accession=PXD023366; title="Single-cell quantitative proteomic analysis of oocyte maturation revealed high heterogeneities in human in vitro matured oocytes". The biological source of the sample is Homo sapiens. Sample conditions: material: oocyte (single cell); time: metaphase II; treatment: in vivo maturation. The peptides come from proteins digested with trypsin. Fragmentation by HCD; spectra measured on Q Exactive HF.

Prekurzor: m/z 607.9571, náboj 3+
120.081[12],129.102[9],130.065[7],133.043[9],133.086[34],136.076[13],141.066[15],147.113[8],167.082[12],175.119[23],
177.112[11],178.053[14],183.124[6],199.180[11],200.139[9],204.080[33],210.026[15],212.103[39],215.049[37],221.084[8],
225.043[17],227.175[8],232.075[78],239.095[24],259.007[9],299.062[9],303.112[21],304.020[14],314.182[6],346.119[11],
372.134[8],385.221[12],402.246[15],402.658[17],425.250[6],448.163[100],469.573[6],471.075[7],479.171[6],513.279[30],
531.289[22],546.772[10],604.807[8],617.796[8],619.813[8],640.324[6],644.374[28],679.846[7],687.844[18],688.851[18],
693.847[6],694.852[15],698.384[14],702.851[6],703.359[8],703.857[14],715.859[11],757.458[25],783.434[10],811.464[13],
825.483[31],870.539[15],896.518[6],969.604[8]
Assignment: no reliable match